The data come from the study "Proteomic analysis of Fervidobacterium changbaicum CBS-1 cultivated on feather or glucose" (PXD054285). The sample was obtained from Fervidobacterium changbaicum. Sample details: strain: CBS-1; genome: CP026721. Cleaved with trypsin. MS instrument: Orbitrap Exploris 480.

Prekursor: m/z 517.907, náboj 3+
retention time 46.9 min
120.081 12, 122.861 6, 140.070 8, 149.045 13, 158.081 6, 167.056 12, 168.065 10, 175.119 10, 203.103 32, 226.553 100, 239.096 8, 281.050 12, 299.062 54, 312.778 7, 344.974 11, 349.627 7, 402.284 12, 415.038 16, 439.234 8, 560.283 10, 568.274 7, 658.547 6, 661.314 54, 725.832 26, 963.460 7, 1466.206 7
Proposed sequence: TESDRFTFETYR, probability 0.99
Molecular formula: C68H98N18O24
Monoisotopic mass: 1550.7001 Da
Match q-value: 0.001
Protein: Fibronectin type III domain-containing protein (CBS1_08430, A0ABX5QT92)
Position in protein: 412-423
Protein's organism: Fervidobacterium changbaicum
Neutral mass: 1550.699 Da
Fragment matches: 120.081 [immonium F], 175.119 [y1], 203.103 [a2], 439.234 [y3], 560.283 [y8²⁺], 568.274 [y4], 661.314 [y10²⁺], 725.832 [y11²⁺], 963.460 [y7]